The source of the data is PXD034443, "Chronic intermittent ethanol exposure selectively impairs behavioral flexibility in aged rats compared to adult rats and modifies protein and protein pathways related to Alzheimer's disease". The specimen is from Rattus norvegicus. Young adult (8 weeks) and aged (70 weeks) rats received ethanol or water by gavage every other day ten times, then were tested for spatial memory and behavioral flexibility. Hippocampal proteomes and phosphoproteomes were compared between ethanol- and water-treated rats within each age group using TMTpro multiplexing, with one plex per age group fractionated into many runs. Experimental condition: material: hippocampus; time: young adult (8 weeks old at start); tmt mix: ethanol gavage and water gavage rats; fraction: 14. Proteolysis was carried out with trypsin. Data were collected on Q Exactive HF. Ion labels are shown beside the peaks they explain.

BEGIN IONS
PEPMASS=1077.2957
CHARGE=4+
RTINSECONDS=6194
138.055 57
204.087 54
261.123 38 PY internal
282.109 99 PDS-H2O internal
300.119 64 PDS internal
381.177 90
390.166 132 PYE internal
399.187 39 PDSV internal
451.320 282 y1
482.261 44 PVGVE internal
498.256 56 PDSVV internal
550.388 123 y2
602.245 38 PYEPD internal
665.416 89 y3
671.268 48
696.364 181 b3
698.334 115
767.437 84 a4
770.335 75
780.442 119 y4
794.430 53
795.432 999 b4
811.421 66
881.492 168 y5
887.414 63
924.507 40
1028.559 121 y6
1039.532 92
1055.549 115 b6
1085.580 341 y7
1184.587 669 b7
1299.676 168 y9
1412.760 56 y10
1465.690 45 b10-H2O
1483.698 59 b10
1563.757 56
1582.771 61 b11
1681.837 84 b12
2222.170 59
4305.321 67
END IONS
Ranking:
  [TMTpro]-NYNVPYEPDSVVMAEAPVGVETDLIDVGFTDDVK[TMTpro] (prob. 90%)
Molecular formula: C180[13C]14H299N39[15N]4O64S
Precursor error: +0.0 ppm
Intensity explained: 82%
Cleavages seen: 16 of 33
Order not fixed by the main ion series: N1-N3, P5-Y6, P8-S10, M13-L24, D26-V27